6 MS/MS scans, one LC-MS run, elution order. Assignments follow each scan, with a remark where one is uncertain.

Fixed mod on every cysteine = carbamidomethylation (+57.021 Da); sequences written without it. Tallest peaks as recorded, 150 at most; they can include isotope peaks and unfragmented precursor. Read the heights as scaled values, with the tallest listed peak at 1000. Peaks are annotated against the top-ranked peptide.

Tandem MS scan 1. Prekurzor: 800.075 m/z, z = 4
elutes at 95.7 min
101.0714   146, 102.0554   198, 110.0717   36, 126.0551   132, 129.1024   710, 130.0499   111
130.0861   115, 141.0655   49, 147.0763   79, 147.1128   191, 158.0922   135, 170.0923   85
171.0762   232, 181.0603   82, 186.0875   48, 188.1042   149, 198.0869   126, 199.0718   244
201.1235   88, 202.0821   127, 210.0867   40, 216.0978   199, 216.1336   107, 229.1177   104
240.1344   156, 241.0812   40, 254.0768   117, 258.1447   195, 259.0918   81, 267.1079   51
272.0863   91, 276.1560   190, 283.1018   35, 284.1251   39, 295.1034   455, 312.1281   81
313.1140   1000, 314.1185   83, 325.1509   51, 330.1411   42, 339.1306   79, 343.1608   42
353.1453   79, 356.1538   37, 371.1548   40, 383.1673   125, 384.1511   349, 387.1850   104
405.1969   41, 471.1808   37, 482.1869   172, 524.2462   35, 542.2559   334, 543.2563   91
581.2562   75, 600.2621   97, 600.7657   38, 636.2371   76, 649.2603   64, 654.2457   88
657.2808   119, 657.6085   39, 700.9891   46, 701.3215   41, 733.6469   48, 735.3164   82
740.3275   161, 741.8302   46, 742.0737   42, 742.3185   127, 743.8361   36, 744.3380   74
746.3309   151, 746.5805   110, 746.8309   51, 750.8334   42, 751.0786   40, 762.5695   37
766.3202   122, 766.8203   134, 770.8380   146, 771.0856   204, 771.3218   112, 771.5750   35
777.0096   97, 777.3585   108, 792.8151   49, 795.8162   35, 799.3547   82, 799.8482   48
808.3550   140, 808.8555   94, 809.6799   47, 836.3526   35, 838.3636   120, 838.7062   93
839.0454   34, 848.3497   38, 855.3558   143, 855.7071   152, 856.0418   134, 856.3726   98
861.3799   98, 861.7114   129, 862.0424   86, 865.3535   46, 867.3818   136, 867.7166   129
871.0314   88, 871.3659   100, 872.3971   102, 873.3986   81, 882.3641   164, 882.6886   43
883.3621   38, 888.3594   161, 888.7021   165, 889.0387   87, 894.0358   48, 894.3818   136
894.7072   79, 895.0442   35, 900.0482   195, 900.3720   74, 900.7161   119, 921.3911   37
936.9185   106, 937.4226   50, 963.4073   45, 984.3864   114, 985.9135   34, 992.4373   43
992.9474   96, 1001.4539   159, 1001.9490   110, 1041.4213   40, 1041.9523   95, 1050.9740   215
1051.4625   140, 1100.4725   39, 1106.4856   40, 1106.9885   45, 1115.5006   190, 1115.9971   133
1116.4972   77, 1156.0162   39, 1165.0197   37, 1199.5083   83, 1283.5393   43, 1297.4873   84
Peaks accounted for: 147.1128 is y(1) +K, 276.1560 is y(2) +E, 405.1969 is y(3) +E, 542.2559 is y(4) +H, 657.2808 is y(5) +D, 1297.4873 is y(10), 649.2603 is y(10)++, 792.8151 is y(13)++ +TSV, 921.3911 is y(15)++ +KE, 985.9135 is y(16)++ +E, 733.6469 is y(18)+++ +VE, 809.6799 is y(20)+++ +VE, 216.0978 is b(2) +QS, 330.1411 is b(3) +N, 129.1024 is y(1)-H2O, 130.0861 is y(1)-NH3, 258.1447 is y(2)-H2O, 387.1850 is y(3)-H2O, 524.2462 is y(4)-H2O, 740.3275 is y(6)-H3PO4, 855.3558 is y(7)-H3PO4, 984.3864 is y(8)-H3PO4, 1199.5083 is y(10)-H3PO4, 600.2621 is y(10)-H3PO4++, 743.8361 is y(13)-H3PO4++, 872.3971 is y(15)-H3PO4++, 936.9185 is y(16)-H3PO4++, 1001.4539 is y(17)-H3PO4++, 1041.4213 is y(17)-H2O++, 1050.9740 is y(18)-H3PO4++, 1115.5006 is y(19)-H3PO4++, 1165.0197 is y(20)-H3PO4++, 198.0869 is b(2)-H2O, 199.0718 is b(2)-NH3, 312.1281 is b(3)-H2O, 313.1140 is b(3)-NH3, 383.1673 is b(4)-H2O, 384.1511 is b(4)-NH3, 471.1808 is b(5)-NH3, 771.3218 is b(8)-H3PO4, 808.3550 is b(15)-H3PO4++, 848.3497 is b(15)-H2O++, 101.0714 is a(1), 188.1042 is a(2), 158.0922 is internal NA-CO, 186.0875 is internal NA, 201.1235 is internal VE-CO, 202.0821 is internal SN, 216.1336 is internal SK, 229.1177 is internal VE, 241.0812 is internal EE-H2O, 259.0918 is internal EE, 267.1079 is internal HE, 102.0554 is imm(E), 110.0717 is imm(H), 314.1185 is b(3)-NH3 13C, 543.2563 is y(4) 13C, 600.7657 is y(10)-H3PO4++ 13C, 744.3380 is y(13)-H3PO4++ 13C, 808.8555 is b(15)-H3PO4++ 13C, 937.4226 is y(16)-H3PO4++ 13C, 1001.9490 is y(17)-H3PO4++ 13C, 1115.9971 is y(19)-H3PO4++ 13C, 1116.4972 is y(19)-H3PO4++ 13C2
ID: QSNASS[Phospho]DVEVEEKETSVSKEDT[Phospho]DHEEK selected as M+1
Posterior probability: 0.50
Could also be: QSNAS[Phospho]SDVEVEEKETSVSKEDT[Phospho]DHEEK selected as M+1, probability 0.25; QSNASS[Phospho]DVEVEEKETSVS[Phospho]KEDTDHEEK selected as M+1, probability 0.15; QSNAS[Phospho]SDVEVEEKETSVS[Phospho]KEDTDHEEK selected as M+1, probability 0.05
Source protein: PC4 and SFRS1-interacting protein (PSIP1, O75475); Observed mass: 3196.271 Da (M+1 peak)

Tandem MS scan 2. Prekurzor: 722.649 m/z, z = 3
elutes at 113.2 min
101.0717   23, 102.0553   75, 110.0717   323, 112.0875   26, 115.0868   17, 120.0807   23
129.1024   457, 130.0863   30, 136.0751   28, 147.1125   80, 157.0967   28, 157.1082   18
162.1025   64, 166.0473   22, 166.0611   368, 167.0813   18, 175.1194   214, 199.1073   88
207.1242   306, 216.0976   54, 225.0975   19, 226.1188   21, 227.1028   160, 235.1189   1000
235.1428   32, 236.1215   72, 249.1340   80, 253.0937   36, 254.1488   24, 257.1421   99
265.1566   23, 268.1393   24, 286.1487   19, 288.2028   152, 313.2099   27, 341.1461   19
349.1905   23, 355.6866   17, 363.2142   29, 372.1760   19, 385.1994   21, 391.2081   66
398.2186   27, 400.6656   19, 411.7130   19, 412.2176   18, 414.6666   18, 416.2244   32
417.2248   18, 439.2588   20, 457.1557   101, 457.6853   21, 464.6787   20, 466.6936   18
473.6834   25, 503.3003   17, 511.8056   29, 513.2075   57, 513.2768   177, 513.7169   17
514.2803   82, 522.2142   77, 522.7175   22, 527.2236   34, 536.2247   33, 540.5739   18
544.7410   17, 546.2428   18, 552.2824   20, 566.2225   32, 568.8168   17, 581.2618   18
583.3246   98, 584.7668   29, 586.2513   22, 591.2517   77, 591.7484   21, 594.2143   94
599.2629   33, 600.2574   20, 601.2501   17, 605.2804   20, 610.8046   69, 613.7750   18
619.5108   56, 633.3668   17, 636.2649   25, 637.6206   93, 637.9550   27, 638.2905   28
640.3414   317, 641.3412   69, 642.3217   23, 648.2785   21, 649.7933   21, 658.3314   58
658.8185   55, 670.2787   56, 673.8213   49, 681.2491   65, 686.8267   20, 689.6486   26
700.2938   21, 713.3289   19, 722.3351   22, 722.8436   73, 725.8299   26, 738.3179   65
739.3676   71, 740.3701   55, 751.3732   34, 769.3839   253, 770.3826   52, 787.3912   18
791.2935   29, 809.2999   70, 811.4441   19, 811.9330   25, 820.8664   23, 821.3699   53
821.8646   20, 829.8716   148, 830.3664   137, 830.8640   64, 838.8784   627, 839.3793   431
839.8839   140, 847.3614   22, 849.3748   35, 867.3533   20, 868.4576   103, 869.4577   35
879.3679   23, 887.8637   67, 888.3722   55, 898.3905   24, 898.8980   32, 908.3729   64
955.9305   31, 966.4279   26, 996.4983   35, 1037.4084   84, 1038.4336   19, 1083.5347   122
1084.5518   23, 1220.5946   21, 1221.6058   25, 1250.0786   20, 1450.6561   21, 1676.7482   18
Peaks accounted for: 175.1194 is y(1) +R, 288.2028 is y(2) +L, 341.1461 is y(5)++ +PES[Phospho], 738.3179 is y(6) +G, 867.3533 is y(7) +E, 966.4279 is y(8) +V, 887.8637 is y(15)++, 157.0967 is b(2) +GV, 254.1488 is b(3) +P, 391.2081 is b(4) +H, 847.3614 is b(8), 536.2247 is b(10)++ +HS, 600.2574 is b(11)++ +Q, 649.7933 is b(12)++ +V, 157.1082 is y(1)-H2O, 583.3246 is y(5)-H3PO4, 640.3414 is y(6)-H3PO4, 769.3839 is y(7)-H3PO4, 385.1994 is y(7)-H3PO4++, 868.4576 is y(8)-H3PO4, 996.4983 is y(9)-H3PO4, 1083.5347 is y(10)-H3PO4, 1220.5946 is y(11)-H3PO4, 610.8046 is y(11)-H3PO4++, 1450.6561 is y(13)-H3PO4, 725.8299 is y(13)-H3PO4++, 1676.7482 is y(15)-H3PO4, 838.8784 is y(15)-H3PO4++, 955.9305 is y(17)-H3PO4++, 527.2236 is b(10)-H2O++, 591.2517 is b(11)-H2O++, 129.1024 is a(2), 363.2142 is a(4), 689.6486 is prec-H3PO4+++, 199.1073 is internal PE-CO, 207.1242 is internal PH-CO, 216.0976 is internal SQ, 225.0975 is internal HS, 227.1028 is internal PE, 235.1189 is internal PH, 253.0937 is internal DH, 457.1557 is internal PEDD, 594.2143 is internal PEDDH, 681.2491 is internal PEDDHS, 101.0717 is imm(Q), 102.0553 is imm(E), 110.0717 is imm(H), 112.0875 is imm(R-NH3), 236.1215 is internal PH 13C, 591.7484 is b(11)-H2O++ 13C, 641.3412 is y(6)-H3PO4 13C, 770.3826 is y(7)-H3PO4 13C, 839.3793 is y(15)-H3PO4++ 13C, 839.8839 is y(15)-H3PO4++ 13C2, 869.4577 is y(8)-H3PO4 13C, 888.3722 is y(15)++ 13C, 1221.6058 is y(11)-H3PO4 13C
ID: GVPHPEDDHSQVEGPES[Phospho]LR selected as M+1
Posterior probability: 0.99
Modifications: phosphorylation on S17; Monoisotopic mass: 2163.9222 Da; Cleavages seen: 11 of 18; Source protein: Pyridoxal-dependent decarboxylase domain-containing protein 1 (PDXDC1, Q6P996); Observed mass: 2164.925 Da (M+1 peak)

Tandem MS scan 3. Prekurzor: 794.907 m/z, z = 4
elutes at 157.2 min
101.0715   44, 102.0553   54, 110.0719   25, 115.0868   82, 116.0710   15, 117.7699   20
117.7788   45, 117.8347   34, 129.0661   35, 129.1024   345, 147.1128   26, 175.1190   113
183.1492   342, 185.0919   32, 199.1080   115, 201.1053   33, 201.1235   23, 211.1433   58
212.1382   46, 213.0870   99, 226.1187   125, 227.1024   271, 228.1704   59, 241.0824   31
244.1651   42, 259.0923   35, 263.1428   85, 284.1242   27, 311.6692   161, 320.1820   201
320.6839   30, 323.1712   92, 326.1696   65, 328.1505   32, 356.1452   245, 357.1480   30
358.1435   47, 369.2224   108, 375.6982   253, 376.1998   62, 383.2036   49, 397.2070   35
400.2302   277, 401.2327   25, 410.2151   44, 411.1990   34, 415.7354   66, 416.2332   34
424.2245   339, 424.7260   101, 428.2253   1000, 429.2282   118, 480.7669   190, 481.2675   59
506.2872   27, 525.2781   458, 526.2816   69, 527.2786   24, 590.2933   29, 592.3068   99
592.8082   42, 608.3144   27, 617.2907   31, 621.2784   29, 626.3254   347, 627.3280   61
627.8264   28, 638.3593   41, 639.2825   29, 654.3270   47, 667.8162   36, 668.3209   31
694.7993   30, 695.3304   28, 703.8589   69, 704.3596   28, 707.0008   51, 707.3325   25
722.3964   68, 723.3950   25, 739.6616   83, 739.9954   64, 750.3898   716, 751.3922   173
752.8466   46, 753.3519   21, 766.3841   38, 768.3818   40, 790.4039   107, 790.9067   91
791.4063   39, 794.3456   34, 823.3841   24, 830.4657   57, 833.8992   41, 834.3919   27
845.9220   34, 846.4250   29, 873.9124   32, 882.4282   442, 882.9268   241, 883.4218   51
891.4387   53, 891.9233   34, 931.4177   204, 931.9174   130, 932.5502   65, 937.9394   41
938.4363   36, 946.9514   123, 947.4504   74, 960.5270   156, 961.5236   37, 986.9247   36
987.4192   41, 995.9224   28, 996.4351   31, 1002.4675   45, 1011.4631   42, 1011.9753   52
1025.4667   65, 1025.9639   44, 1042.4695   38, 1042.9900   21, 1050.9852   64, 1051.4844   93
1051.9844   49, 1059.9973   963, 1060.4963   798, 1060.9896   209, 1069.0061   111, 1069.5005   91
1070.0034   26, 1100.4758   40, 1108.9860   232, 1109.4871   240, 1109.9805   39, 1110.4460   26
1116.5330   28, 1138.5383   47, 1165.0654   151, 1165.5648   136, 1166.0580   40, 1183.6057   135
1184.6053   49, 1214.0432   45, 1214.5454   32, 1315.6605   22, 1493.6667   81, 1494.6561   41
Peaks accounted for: no assignments
ID: not identified
Observed mass: 3175.599 Da

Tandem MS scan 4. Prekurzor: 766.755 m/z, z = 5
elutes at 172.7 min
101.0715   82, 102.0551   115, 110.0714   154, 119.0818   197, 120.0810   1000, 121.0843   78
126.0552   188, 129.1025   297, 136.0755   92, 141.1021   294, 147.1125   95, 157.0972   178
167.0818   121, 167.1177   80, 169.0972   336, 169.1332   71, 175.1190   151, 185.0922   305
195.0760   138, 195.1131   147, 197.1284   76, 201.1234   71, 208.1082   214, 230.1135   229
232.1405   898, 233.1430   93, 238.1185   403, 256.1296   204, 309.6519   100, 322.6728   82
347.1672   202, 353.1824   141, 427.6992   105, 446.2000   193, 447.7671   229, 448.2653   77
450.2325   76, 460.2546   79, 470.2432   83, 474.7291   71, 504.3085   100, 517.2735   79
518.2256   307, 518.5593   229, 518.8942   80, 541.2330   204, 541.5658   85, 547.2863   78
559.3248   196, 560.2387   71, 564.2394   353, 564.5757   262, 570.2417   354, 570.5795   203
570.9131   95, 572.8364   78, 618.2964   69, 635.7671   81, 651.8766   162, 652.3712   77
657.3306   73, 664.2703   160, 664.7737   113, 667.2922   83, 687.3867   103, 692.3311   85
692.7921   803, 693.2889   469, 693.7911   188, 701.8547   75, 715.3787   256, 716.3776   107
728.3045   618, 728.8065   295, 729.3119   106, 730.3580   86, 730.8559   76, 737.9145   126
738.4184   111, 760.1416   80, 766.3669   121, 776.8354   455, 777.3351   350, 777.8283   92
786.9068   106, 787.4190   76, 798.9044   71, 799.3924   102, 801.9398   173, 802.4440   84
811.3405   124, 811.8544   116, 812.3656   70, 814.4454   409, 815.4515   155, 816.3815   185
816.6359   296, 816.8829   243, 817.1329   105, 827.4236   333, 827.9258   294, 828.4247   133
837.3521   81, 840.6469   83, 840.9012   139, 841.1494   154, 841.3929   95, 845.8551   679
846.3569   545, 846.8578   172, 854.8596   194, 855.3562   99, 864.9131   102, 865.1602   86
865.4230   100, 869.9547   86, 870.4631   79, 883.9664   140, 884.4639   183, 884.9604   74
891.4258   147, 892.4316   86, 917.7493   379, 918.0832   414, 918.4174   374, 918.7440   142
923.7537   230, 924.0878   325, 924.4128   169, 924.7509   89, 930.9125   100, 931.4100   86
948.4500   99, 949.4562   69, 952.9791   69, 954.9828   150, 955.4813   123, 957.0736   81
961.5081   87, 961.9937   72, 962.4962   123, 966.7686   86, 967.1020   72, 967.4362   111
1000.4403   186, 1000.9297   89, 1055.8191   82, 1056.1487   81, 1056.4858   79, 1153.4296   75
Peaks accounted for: 175.1190 is y(1) +R, 232.1405 is y(2) +G, 347.1672 is y(3) +D, 618.2964 is y(5) +RD, 309.6519 is y(5)++, 446.2000 is y(8)++ +TGD, 635.7671 is y(11)++ +SYE, 692.7921 is y(13)++ +GG, 728.3045 is y(14)++ +A, 776.8354 is y(15)++ +P, 518.2256 is y(15)+++, 185.0922 is b(2) +SP, 256.1296 is b(3) +A, 353.1824 is b(4) +P, 450.2325 is b(5) +P, 547.2863 is b(6) +P, 715.3787 is b(8) +PA, 814.4454 is b(9) +V, 961.5081 is b(10) +F, 954.9828 is b(20)++, 811.3405 is y(16)-H3PO4++, 854.8596 is y(17)-H3PO4++, 167.0818 is b(2)-H2O, 238.1185 is b(3)-H2O, 157.0972 is a(2), 687.3867 is a(8), 141.1021 is internal PA-CO, 167.1177 is internal PP-CO, 169.0972 is internal PA, 195.1131 is internal PP, 201.1234 is internal LS, 460.2546 is internal PAPPP, 559.3248 is internal PPPPAV, 102.0551 is imm(E), 120.0810 is imm(F), 136.0755 is imm(Y), 121.0843 is imm(F) 13C, 233.1430 is y(2) 13C, 518.5593 is y(15)+++ 13C, 518.8942 is y(15)+++ 13C2, 693.2889 is y(13)++ 13C, 693.7911 is y(13)++ 13C2, 716.3776 is b(8) 13C, 728.8065 is y(14)++ 13C, 729.3119 is y(14)++ 13C2, 777.3351 is y(15)++ 13C, 815.4515 is b(9) 13C, 855.3562 is y(17)-H3PO4++ 13C, 955.4813 is b(20)++ 13C
ID: SPAPPPPAVFPAARPEPGDGLSS[Phospho]PAGGSYETGDRDDGR selected as M+2
Posterior probability: 0.95
Modifications: phosphorylation on S23; Monoisotopic mass: 3826.7224 Da; Cleavages seen: 18 of 37; Source protein: Myocyte-specific enhancer factor 2D (MEF2D, Q14814); Observed mass: 3828.739 Da (M+2 peak)

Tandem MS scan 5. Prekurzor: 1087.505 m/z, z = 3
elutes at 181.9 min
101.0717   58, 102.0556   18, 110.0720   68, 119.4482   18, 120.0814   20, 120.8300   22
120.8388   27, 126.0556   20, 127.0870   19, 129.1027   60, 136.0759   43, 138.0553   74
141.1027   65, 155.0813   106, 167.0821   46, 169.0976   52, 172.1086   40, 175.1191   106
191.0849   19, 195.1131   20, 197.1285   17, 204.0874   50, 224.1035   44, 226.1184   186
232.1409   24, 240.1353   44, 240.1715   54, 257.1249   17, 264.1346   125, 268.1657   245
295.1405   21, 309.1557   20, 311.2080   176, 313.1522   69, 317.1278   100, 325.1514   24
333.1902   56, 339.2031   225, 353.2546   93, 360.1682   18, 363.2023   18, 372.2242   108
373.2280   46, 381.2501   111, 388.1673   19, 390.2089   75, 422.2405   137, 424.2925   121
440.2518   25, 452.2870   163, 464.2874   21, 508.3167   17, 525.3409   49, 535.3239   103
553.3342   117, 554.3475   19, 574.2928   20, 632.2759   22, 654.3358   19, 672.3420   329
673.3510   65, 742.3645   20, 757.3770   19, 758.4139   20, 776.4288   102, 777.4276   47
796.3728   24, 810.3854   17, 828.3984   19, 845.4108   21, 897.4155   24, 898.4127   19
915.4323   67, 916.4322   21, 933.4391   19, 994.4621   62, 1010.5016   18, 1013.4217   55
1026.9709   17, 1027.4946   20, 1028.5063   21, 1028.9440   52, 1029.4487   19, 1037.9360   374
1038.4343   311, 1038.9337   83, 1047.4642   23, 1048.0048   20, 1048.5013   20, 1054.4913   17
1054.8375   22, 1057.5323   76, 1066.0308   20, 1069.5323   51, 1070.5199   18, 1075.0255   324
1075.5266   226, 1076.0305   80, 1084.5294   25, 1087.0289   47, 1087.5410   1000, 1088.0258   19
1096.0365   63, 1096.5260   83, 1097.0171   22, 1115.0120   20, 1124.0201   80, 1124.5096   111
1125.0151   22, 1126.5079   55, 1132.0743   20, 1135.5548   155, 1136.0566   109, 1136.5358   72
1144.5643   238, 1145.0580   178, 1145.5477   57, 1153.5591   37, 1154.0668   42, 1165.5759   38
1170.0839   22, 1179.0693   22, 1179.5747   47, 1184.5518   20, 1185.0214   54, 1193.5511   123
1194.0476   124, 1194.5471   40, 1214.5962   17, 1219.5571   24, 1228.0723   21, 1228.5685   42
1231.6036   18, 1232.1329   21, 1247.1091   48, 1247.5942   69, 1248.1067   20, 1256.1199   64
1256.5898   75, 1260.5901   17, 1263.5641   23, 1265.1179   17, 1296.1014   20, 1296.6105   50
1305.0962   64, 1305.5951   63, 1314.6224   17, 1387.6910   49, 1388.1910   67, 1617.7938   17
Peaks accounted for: 175.1191 is y(1) +R, 232.1409 is y(2) +G, 333.1902 is y(3) +T, 672.3420 is y(6) +PQN, 1263.5641 is y(11), 632.2759 is y(11)++, 1193.5511 is y(21)++, 169.0976 is b(2) +AP, 226.1184 is b(3) +G, 339.2031 is b(4) +L, 452.2870 is b(5) +I, 553.3342 is b(6) +T, 1165.5759 is b(12), 654.3358 is y(6)-H2O, 828.3984 is y(8)-H3PO4, 915.4323 is y(9)-H3PO4, 1028.5063 is y(10)-H3PO4, 1096.0365 is y(20)-H3PO4++, 1144.5643 is y(21)-H3PO4++, 1184.5518 is y(21)-H2O++, 1228.0723 is y(22)-H3PO4++, 1305.0962 is y(24)-H3PO4++, 535.3239 is b(6)-H2O, 776.4288 is b(9)-H3PO4, 141.1027 is a(2), 311.2080 is a(4), 424.2925 is a(5), 525.3409 is a(6), 268.1657 is internal PGL, 363.2023 is internal PPPA, 381.2501 is internal PGLI, 101.0717 is imm(Q), 110.0720 is imm(H), 136.0759 is imm(Y), 673.3510 is y(6) 13C, 777.4276 is b(9)-H3PO4 13C, 916.4322 is y(9)-H3PO4 13C, 1145.0580 is y(21)-H3PO4++ 13C, 1194.0476 is y(21)++ 13C, 1194.5471 is y(21)++ 13C2, 1228.5685 is y(22)-H3PO4++ 13C, 1305.5951 is y(24)-H3PO4++ 13C
ID: APGLITPGS[Phospho]PPPAQQNQYVHISSS[Phospho]PQNTGR selected as M+1
Posterior probability: 0.65
Could also be: APGLITPGS[Phospho]PPPAQQNQYVHISS[Phospho]SPQNTGR selected as M+1, probability 0.15; APGLITPGS[Phospho]PPPAQQNQYVHIS[Phospho]SSPQNTGR selected as M+1, probability 0.10
Source protein: Ataxin-1 (ATXN1, P54253); Observed mass: 3259.493 Da (M+1 peak)

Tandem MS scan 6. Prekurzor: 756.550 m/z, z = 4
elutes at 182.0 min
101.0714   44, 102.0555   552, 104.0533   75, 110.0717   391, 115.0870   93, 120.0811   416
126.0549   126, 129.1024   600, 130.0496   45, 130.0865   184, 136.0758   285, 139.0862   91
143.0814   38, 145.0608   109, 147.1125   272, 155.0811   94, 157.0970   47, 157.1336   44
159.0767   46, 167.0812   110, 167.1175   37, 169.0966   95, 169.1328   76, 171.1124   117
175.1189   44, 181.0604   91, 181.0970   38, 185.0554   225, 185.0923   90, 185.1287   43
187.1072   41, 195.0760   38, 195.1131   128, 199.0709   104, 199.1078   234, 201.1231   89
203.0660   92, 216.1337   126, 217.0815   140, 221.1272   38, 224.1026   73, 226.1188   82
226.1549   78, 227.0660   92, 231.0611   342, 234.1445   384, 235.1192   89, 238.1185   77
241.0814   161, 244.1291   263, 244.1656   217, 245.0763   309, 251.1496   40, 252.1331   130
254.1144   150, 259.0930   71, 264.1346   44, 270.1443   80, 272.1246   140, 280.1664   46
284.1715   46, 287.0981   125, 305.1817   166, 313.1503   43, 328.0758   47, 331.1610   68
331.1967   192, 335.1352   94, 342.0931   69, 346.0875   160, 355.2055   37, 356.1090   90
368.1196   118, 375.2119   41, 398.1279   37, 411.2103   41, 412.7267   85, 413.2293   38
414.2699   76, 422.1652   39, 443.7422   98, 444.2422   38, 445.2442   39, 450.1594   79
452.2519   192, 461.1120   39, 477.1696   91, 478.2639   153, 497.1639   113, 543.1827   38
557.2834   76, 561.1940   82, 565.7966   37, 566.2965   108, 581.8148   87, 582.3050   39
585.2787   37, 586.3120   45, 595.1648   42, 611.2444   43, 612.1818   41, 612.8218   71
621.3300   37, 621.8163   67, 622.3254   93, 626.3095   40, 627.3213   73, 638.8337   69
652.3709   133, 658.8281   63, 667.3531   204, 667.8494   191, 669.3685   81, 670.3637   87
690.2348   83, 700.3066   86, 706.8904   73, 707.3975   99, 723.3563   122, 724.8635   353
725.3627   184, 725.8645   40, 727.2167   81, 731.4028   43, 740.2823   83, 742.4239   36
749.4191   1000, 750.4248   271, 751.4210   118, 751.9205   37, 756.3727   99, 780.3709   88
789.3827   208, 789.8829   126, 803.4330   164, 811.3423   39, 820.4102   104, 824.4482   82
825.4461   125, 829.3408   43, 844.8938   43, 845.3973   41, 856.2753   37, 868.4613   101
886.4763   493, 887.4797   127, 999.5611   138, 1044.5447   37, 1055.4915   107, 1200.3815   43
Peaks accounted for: 147.1125 is y(1) +K, 234.1445 is y(2) +S, 305.1817 is y(3) +A, 452.2519 is y(4) +F, 652.3709 is y(6) +SL, 749.4191 is y(7) +P, 375.2119 is y(7)++, 886.4763 is y(8) +H, 443.7422 is y(8)++, 999.5611 is y(9) +L, 581.8148 is y(10)++ +Y, 638.8337 is y(11)++ +N, 667.3531 is y(12)++ +G, 724.8635 is y(13)++ +D, 789.3827 is y(14)++ +E, 145.0608 is b(2) +SG, 244.1291 is b(3) +V, 331.1610 is b(4) +S, 856.2753 is b(8), 129.1024 is y(1)-H2O, 130.0865 is y(1)-NH3, 731.4028 is y(7)-H2O, 868.4613 is y(8)-H2O, 658.8281 is y(12)-NH3++, 780.3709 is y(14)-H2O++, 844.8938 is y(15)-H2O++, 226.1188 is b(3)-H2O, 313.1503 is b(4)-H2O, 216.1337 is a(3), 157.0970 is internal GV, 159.0767 is internal AS, 167.0812 is internal PS-H2O, 169.0966 is internal VS-H2O, 185.0923 is internal PS, 187.1072 is internal VS, 201.1231 is internal SL, 203.0660 is internal DD-CO, 217.0815 is internal ED-CO, 227.0660 is internal ED-H2O, 231.0611 is internal DD, 235.1192 is internal HP, 241.0814 is internal EE-H2O, 245.0763 is internal ED, 251.1496 is internal LH, 259.0930 is internal EE, 287.0981 is internal DGN, 335.1352 is internal GNY, 346.0875 is internal DDD, 445.2442 is internal PSLF, 450.1594 is internal DGNY, 461.1120 is internal DDDD, 102.0555 is imm(E), 110.0717 is imm(H), 120.0811 is imm(F), 136.0758 is imm(Y), 444.2422 is y(8)++ 13C, 667.8494 is y(12)++ 13C, 725.3627 is y(13)++ 13C, 725.8645 is y(13)++ 13C2, 750.4248 is y(7) 13C, 789.8829 is y(14)++ 13C, 845.3973 is y(15)-H2O++ 13C, 887.4797 is y(8) 13C
ID: SGVSS[Phospho]DNEDDDDEEDGNYLHPSLFASK selected as M+1
Posterior probability: 0.80
Could also be: SGVS[Phospho]SDNEDDDDEEDGNYLHPSLFASK selected as M+1, probability 0.15
Source protein: Splicing factor, suppressor of white-apricot homolog (SFSWAP, Q12872); Observed mass: 3022.171 Da (M+1 peak)

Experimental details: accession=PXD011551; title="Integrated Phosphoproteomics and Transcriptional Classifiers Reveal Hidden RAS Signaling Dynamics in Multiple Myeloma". Organism: Homo sapiens. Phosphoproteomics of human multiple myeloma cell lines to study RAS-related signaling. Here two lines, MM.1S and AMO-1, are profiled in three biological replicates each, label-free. Recorded for this sample: health: multiple myeloma; strain: AMO-1; extract: phosphopeptide enrichment (Fe3+-IMAC). For digestion, trypsin was used. Spectra were recorded on Q Exactive Plus using HCD fragmentation.